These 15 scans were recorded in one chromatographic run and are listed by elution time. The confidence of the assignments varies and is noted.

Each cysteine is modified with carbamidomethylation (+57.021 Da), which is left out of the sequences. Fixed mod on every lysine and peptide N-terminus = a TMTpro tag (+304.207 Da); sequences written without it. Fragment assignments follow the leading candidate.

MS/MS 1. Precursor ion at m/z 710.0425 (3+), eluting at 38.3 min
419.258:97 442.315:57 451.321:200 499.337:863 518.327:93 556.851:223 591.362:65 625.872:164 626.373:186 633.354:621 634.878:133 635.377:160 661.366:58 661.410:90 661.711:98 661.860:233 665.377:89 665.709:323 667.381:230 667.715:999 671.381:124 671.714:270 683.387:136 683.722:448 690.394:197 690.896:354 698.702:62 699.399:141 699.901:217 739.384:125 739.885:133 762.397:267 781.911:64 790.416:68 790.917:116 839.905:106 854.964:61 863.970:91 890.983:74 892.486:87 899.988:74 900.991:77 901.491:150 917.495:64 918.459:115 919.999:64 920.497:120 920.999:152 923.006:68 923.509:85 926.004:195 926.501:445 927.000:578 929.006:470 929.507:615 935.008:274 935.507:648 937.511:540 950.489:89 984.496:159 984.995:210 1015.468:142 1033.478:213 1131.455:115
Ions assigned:
451.321 y1 +K
442.315 y2++ +K
499.337 y3++ +N
556.851 y4++ +D
419.258 b1 +N
518.327 b2 +V
633.354 b3 +D
762.397 b4 +E
1131.455 b7 +SS[Phospho]D
591.362 y5-H3PO4++
634.878 y6-H3PO4++
699.399 y7-H3PO4++
739.384 y7-H2O++
1033.478 b7-H3PO4
790.416 b9-H3PO4++
635.377 y6-H3PO4++ isotope
699.901 y7-H3PO4++ isotope
739.885 y7-H2O++ isotope
790.917 b9-H3PO4++ isotope
Ranked matches: {"NVDESS[Phospho]DNKK": "medium", "NVDES[Phospho]SDNKK": "very low"}
Organism: Plasmodium falciparum

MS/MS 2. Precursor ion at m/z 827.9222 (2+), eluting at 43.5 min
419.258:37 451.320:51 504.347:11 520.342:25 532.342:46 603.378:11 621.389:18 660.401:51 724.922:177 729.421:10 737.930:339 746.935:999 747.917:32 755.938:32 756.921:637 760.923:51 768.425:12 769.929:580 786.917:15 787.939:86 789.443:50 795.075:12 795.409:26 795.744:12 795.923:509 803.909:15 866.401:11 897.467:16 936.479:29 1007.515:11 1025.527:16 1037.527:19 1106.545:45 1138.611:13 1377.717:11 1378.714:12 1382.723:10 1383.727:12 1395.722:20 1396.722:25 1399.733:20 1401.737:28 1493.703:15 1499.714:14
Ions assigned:
451.320 y1 +K
866.401 y4 +M[Oxidation]TS[Phospho]
419.258 b1 +N
532.342 b2 +I
660.401 b3 +Q
789.443 b4 +E
936.479 b5 +M[Oxidation]
1037.527 b6 +T
520.342 y2-H3PO4
621.389 y3-H3PO4
768.425 y4-H3PO4
897.467 y5-H3PO4
1025.527 y6-H3PO4
1138.611 y7-H3PO4
1106.545 b7-H3PO4
504.347 a2
795.923 parent-CH4SO++
Ranked matches: {"NIQEM[Oxidation]TS[Phospho]K": "fairly high"}
Bond coverage: 7 of 7
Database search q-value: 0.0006
Organism: Plasmodium falciparum

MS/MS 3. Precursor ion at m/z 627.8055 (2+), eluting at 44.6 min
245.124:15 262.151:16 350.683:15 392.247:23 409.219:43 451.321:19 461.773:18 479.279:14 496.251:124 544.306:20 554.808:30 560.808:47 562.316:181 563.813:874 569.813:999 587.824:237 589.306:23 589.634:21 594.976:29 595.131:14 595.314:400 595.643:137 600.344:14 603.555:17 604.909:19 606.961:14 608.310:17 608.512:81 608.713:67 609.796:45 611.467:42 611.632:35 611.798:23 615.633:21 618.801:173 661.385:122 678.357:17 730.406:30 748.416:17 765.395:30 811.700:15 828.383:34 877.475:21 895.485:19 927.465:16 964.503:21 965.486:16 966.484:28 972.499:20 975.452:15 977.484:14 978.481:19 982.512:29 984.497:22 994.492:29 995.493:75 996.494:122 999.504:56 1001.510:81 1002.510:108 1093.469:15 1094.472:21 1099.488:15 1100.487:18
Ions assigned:
262.151 y2 +SR
409.219 y3 +F
496.251 y4 +S
595.314 y5 +V
392.247 b1 +S
479.279 b2 +S
245.124 y2-NH3
678.357 y6-H3PO4
765.395 y7-H3PO4
562.316 b3-H3PO4
661.385 b4-H3PO4
748.416 b5-H3PO4
828.383 b5-H2O
895.485 b6-H3PO4
975.452 b6-H2O
982.512 b7-H3PO4
618.801 parent-H2O++
Ranked matches: {"SST[Phospho]VSFSR": "high"}
Bond coverage: 6 of 7
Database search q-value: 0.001
Organism: Plasmodium falciparum

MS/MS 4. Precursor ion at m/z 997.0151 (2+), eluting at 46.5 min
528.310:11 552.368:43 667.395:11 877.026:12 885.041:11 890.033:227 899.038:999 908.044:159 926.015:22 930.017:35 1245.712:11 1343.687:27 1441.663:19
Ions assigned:
552.368 y2 +TK
667.395 y3 +D
1441.663 b7
528.310 b3-H3PO4
1343.687 b7-H3PO4
Ranked matches: {"PGS[Phospho]TKS[Phospho]DTK": "low", "PGS[Phospho]T[Phospho]KSDTK": "very low", "PGST[Phospho]KS[Phospho]DTK": "very low"}
Organism: Plasmodium falciparum

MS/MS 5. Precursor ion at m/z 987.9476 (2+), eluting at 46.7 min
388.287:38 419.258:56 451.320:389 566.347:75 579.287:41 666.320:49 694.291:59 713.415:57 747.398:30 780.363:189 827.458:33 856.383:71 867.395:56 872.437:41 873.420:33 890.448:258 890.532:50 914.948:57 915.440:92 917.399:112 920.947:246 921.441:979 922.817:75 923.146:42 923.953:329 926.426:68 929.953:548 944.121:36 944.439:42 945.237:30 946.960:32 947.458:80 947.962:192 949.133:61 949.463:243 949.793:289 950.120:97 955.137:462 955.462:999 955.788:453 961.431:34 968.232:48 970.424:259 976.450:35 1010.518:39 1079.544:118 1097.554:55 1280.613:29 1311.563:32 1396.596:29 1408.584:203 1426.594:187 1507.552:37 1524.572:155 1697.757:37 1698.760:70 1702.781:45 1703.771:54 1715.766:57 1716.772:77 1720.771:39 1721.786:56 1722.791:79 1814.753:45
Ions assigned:
451.320 y1 +K
566.347 y2 +D
713.415 y3 +F
827.458 y4 +N
1396.596 y9
419.258 b1 +N
579.287 b2 +C
666.320 b3 +S
780.363 b4 +N
867.395 b5 +S
1524.572 b10
1010.518 y6-H3PO4
1097.554 y7-H3PO4
1311.563 b9-H3PO4
1426.594 b10-H3PO4
1507.552 b10-NH3
Ranked matches: {"NCSNSS[Phospho]NNFDK": "high"}
Bond coverage: 9 of 10
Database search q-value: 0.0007
Organism: Plasmodium falciparum

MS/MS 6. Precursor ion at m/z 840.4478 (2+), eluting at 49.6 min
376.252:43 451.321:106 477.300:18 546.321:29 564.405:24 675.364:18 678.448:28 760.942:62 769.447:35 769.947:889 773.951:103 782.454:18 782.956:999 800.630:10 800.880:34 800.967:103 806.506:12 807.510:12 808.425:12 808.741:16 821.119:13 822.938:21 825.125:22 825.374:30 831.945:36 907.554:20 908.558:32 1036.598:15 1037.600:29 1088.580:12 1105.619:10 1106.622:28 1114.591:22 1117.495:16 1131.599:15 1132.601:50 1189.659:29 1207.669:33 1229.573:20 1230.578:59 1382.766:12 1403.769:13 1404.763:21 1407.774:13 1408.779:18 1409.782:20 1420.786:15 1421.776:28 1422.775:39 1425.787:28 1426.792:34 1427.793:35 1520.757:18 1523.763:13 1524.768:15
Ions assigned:
451.321 y1 +K
564.405 y2 +I
678.448 y3 +N
806.506 y4 +Q
907.554 y5 +T
1036.598 y6 +E
376.252 b1 +A
477.300 b2 +T
1229.573 b8
1105.619 y7-H3PO4
546.321 b3-H3PO4
675.364 b4-H3PO4
1131.599 b8-H3PO4
807.510 y4 isotope
Ranked matches: {"ATS[Phospho]ETQNIK": "fairly high"}
Bond coverage: 8 of 8
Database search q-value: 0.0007
Organism: Plasmodium falciparum

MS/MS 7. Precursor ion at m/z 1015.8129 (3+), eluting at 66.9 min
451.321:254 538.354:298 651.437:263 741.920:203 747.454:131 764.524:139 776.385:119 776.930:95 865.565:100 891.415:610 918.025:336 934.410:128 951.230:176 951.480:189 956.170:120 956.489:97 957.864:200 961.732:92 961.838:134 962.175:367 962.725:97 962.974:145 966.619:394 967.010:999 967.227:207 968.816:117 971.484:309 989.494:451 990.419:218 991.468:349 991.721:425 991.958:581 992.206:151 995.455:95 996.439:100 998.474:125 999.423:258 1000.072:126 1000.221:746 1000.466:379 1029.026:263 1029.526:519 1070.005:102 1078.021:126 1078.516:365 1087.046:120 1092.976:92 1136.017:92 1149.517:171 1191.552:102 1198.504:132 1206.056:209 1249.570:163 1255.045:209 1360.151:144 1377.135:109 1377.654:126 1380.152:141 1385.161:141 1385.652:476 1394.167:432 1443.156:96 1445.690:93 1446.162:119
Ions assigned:
451.321 y1 +K
538.354 y2 +S
651.437 y3 +I
764.524 y4 +I
865.565 y5 +T
966.619 y6 +T
741.920 y10++
1078.021 y15++
776.385 b4
891.415 b5 +D
1029.026 y15-H3PO4++
1029.526 y15-H3PO4++ isotope
Ranked matches: {"NNNEDNNYNS[Phospho]MNRDTTIISK": "low", "NNNEDNNY[Phospho]NSMNRDTTIISK": "very low"}
Organism: Plasmodium falciparum

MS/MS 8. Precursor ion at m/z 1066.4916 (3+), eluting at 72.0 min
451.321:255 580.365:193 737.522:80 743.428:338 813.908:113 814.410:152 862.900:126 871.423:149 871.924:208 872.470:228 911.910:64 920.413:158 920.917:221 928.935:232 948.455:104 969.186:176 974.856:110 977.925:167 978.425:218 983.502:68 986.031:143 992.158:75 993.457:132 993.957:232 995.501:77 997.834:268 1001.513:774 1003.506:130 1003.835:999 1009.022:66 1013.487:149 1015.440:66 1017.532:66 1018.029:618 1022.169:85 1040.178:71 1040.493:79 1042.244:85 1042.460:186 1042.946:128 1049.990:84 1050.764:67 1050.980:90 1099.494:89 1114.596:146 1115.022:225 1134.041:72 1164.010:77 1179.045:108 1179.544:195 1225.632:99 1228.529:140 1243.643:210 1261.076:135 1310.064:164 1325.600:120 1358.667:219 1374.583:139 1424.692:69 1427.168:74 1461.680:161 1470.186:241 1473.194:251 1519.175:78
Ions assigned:
451.321 y1 +K
580.365 y2 +E
743.428 y3 +Y
872.470 y4 +E
1001.513 y5 +E
1114.596 y6 +I
1243.643 y7 +E
1358.667 y8 +D
737.522 b1 +K
862.900 b9++
920.413 b10++ +D
977.925 b11++ +D
983.502 y5-H2O
1225.632 y7-H2O
813.908 b9-H3PO4++
871.423 b10-H3PO4++
928.935 b11-H3PO4++
993.457 b12-H3PO4++
1049.990 b13-H3PO4++
1179.045 b15-H3PO4++
814.410 b9-H3PO4++ isotope
871.924 b10-H3PO4++ isotope
920.917 b10++ isotope
978.425 b11++ isotope
993.957 b12-H3PO4++ isotope
1179.544 b15-H3PO4++ isotope
Ranked matches: {"KTSCS[Phospho]ENNDDDEIEEYEK": "low", "KTS[Phospho]CSENNDDDEIEEYEK": "very low", "KT[Phospho]SCSENNDDDEIEEYEK": "very low"}
Organism: Plasmodium falciparum

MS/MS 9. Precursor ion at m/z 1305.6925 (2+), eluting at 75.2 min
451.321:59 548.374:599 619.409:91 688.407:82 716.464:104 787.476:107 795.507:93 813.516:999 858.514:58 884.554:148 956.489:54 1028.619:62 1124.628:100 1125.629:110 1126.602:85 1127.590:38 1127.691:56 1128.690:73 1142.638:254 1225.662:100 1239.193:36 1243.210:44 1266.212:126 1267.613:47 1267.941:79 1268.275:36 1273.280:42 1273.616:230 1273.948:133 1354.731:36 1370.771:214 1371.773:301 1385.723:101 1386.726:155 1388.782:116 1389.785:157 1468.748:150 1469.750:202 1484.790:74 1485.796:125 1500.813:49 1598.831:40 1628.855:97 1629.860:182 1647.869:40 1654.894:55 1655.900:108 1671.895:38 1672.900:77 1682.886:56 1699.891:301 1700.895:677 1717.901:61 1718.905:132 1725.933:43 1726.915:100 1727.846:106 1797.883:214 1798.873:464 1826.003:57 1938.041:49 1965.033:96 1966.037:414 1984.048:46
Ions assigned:
451.321 y1 +K
548.374 y2 +P
619.409 y3 +A
716.464 y4 +P
813.516 y5 +P
884.554 y6 +A
1142.638 y8 +EE
1385.723 y11 +GAD
1484.790 y12 +V
1654.894 y14 +GI
1725.933 y15 +A
956.489 b6
1126.602 b8 +GI
1225.662 b9 +V
1468.748 b12 +GAD
1797.883 b15 +EEA
1124.628 y8-H2O
1966.037 y18-NH3
688.407 b4-H3PO4
787.476 b5-H3PO4
858.514 b6-H3PO4
1028.619 b8-H3PO4
1127.691 b9-H3PO4
1370.771 b12-H3PO4
1628.855 b14-H3PO4
1699.891 b15-H3PO4
1965.033 b18-H3PO4
1125.629 y8-H2O isotope
1128.690 b9-H3PO4 isotope
1371.773 b12-H3PO4 isotope
1386.726 y11 isotope
1469.750 b12 isotope
1485.796 y12 isotope
1629.860 b14-H3PO4 isotope
1655.900 y14 isotope
Ranked matches: {"RS[Phospho]ASVAGIVGADEEAPPAPK": "medium", "RSAS[Phospho]VAGIVGADEEAPPAPK": "very low"}
Organism: Plasmodium falciparum

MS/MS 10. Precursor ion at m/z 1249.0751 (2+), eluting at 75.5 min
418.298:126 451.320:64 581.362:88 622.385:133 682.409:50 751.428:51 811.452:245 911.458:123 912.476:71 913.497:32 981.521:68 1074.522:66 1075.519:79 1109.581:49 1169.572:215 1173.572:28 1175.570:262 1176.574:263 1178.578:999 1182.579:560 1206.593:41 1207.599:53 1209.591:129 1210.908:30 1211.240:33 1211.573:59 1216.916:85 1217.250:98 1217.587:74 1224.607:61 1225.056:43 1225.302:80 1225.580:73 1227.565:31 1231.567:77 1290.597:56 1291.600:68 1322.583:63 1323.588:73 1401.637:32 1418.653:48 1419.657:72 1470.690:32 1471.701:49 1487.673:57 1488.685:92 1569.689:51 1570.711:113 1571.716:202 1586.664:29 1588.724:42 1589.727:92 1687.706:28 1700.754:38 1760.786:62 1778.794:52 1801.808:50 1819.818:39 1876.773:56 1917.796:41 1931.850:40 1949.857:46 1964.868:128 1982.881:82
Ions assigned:
451.320 y1 +K
622.385 y3 +GN
751.428 y4 +E
911.458 y5 +C
1074.522 y6 +Y
1175.570 y7 +T
1290.597 y8 +D
1418.653 y9 +Q
418.298 b1 +I
581.362 b2 +Y
682.409 b3 +T
811.452 b4 +E
1322.583 b8
1401.637 y9-NH3
1487.673 y10-H3PO4
1588.724 y11-H3PO4
981.521 b6-H3PO4
1109.581 b7-H3PO4
1224.607 b8-H3PO4
1075.519 y6 isotope
1176.574 y7 isotope
1291.600 y8 isotope
1323.588 b8 isotope
1419.657 y9 isotope
1488.685 y10-H3PO4 isotope
Ranked matches: {"IYTETS[Phospho]QDTYCEGNK": "fairly high", "IYTET[Phospho]SQDTYCEGNK": "very low"}
Bond coverage: 12 of 14
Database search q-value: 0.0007
Organism: Plasmodium falciparum

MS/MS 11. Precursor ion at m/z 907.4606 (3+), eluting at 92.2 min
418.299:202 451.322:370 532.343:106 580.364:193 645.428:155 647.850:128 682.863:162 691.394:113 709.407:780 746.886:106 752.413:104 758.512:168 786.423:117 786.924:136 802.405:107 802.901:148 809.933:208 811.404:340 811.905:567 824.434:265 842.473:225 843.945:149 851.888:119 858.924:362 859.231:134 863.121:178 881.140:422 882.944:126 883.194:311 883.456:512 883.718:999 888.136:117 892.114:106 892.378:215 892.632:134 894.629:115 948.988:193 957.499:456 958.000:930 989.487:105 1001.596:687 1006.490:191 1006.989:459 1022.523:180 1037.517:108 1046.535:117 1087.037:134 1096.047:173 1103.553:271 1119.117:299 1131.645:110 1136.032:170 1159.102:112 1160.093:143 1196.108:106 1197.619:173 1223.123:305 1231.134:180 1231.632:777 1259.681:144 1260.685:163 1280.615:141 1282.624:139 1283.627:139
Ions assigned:
451.322 y1 +K
580.364 y2 +E
709.407 y3 +E
824.434 y4 +D
647.850 y8++
418.299 b1 +L
532.343 b2 +N
645.428 b3 +I
758.512 b4 +L
1001.596 b6 +QD
1259.681 b8 +EE
1006.490 b14++
691.394 y3-H2O
746.886 y10-H3PO4++
811.404 y11-H3PO4++
851.888 y11-NH3++
989.487 y14-H3PO4++
786.423 b11-H3PO4++
957.499 b14-H3PO4++
786.924 b11-H3PO4++ isotope
811.905 y11-H3PO4++ isotope
958.000 b14-H3PO4++ isotope
1260.685 b8 isotope
Ranked matches: {"LNILQDEES[Phospho]RSNIDEEK": "low", "LNILQDEESRS[Phospho]NIDEEK": "low"}
Organism: Plasmodium falciparum

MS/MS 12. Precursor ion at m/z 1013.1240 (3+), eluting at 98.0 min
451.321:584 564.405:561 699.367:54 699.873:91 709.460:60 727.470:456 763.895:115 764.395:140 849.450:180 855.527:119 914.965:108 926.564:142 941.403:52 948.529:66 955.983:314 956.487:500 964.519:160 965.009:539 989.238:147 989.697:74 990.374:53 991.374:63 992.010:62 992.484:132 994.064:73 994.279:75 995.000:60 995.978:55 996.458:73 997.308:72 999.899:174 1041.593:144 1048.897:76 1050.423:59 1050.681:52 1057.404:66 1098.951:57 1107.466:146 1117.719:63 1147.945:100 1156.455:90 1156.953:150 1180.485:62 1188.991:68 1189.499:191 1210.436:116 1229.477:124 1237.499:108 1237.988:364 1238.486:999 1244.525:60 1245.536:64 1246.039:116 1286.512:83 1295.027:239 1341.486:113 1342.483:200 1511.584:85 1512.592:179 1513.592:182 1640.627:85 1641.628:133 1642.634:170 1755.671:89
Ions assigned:
451.321 y1 +K
564.405 y2 +L
727.470 y3 +Y
855.527 y4 +Q
926.564 y5 +A
1041.593 y6 +D
699.367 y9++ +NNQ
763.895 y10++ +E
1210.436 b7
1341.486 b8 +M
1511.584 b10 +GL
1640.627 b11 +E
709.460 y3-H2O
699.873 y9++ isotope
764.395 y10++ isotope
1641.628 b11 isotope
1642.634 b11 2nd isotope
Ranked matches: {"GY[Phospho]ESDNCMGLENNQDAQYLK": "fairly high", "GYES[Phospho]DNCMGLENNQDAQYLK": "very low"}
Bond coverage: 10 of 19
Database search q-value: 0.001
Organism: Plasmodium falciparum

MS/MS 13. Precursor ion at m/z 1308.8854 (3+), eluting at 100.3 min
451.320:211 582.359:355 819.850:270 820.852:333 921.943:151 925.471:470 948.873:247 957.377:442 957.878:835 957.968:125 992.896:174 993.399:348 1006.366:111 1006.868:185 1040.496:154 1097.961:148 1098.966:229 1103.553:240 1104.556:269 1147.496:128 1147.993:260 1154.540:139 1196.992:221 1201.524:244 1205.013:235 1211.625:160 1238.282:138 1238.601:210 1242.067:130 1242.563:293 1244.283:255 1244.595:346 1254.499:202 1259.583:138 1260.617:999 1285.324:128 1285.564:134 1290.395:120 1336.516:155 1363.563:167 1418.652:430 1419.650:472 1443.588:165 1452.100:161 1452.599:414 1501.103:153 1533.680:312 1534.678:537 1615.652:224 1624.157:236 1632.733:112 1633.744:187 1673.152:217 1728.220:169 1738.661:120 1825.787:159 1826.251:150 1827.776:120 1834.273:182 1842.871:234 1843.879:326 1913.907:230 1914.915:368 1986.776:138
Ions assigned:
451.320 y1 +K
582.359 y2 +M
925.471 y5 +NND
1040.496 y6 +D
1154.540 y7 +N
1418.652 y9 +TY
1533.680 y10 +D
1632.733 y11 +V
1842.871 y13 +PL
921.943 y13++
1913.907 y14 +A
1201.524 b7
1006.366 b13++
1103.553 b7-H3PO4
819.850 b11-H3PO4++
957.377 b13-H3PO4++
992.896 b14-H3PO4++
1097.961 b16-H3PO4++
1147.496 b17-H3PO4++
1205.013 b18-H3PO4++
957.878 b13-H3PO4++ isotope
993.399 b14-H3PO4++ isotope
1006.868 b13++ isotope
1104.556 b7-H3PO4 isotope
1147.993 b17-H3PO4++ isotope
1419.650 y9 isotope
1534.678 y10 isotope
1633.744 y11 isotope
1843.879 y13 isotope
1914.915 y14 isotope
Ranked matches: {"SS[Phospho]NRWADMCEDCDAPLVDTYNDNNDMK": "low", "S[Phospho]SNRWADMCEDCDAPLVDTYNDNNDMK": "low"}
Organism: Plasmodium falciparum

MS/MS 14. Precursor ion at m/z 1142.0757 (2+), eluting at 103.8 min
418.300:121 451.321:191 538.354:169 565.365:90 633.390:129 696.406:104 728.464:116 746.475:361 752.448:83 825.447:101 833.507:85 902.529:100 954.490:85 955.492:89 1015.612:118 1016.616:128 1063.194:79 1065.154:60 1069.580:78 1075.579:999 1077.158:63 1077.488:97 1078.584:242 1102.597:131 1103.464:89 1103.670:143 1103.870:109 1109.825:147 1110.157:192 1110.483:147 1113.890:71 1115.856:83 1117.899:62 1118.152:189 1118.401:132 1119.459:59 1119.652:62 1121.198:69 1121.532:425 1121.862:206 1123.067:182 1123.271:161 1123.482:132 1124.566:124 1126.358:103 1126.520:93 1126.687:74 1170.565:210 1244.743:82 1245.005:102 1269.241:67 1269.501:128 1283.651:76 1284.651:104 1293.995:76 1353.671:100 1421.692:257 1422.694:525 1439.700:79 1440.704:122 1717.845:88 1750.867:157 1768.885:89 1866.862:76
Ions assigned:
451.321 y1 +K
565.365 y2 +N
696.406 y3 +M
825.447 y4 +E
954.490 y5 +E
1170.565 y7 +SE
1283.651 y8 +I
418.300 b1 +L
633.390 b4 +GGT
746.475 b5 +I
833.507 b6 +S
1439.700 y10-H3PO4
728.464 b5-H2O
902.529 b7-H3PO4
1015.612 b8-H3PO4
1440.704 b11-H2O
955.492 y5 isotope
1016.616 b8-H3PO4 isotope
1284.651 y8 isotope
Ranked matches: {"LGGTISS[Phospho]ISEEEMNK": "high"}
Bond coverage: 11 of 14
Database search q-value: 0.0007
Organism: Plasmodium falciparum

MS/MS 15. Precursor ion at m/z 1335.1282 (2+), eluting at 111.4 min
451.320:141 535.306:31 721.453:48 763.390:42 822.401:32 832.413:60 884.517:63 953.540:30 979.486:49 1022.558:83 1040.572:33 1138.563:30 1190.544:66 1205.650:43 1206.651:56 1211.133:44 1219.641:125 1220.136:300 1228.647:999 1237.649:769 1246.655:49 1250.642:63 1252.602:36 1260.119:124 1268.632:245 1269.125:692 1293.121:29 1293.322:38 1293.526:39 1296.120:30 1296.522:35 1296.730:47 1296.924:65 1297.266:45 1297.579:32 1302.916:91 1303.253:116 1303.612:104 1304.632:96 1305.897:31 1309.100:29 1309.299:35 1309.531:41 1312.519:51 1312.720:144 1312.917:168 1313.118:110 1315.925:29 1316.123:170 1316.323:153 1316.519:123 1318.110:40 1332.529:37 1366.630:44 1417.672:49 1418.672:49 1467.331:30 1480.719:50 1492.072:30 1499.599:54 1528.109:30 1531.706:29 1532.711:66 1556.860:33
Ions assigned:
451.320 y1 +K
721.453 y4 +GNV
884.517 y5 +Y
1252.602 y8 +NSS[Phospho]
1366.630 y9 +N
535.306 b2 +TE
763.390 b4 +NN
1190.544 b7 +S[Phospho]FL
1303.612 b8 +L
1417.672 b9 +N
1531.706 b10 +N
953.540 y6-H3PO4
1040.572 y7-H3PO4
832.413 b5-H3PO4
979.486 b6-H3PO4
1205.650 b8-H3PO4
1206.651 b8-H3PO4 isotope
1418.672 b9 isotope
Ranked matches: {"TENNS[Phospho]FLLNNSS[Phospho]YGNVK": "medium", "TENNS[Phospho]FLLNNS[Phospho]SYGNVK": "very low"}
Organism: Plasmodium falciparum

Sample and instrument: The biological material was derived from Plasmodium falciparum 3D7. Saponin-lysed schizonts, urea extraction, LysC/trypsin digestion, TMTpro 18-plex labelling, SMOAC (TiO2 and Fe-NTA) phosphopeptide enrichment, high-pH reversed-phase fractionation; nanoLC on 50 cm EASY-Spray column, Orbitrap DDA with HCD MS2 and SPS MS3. Recorded for this sample: strain: 3D7; material: schizonts; treatment: compound 2 for 2 h then washout for 15 min; extract: phosphopeptides (SMOAC TiO2 and Fe-NTA), high pH reversed-phase fraction; tmt mix: PKG-GFP control, pkg T695A and pkg T695E lines (rapamycin treated), 3 biological x 2 technical replicates; fraction: 4. For digestion, trypsin was used. The fragmentation method was CID, and the measurements were made on Orbitrap Eclipse.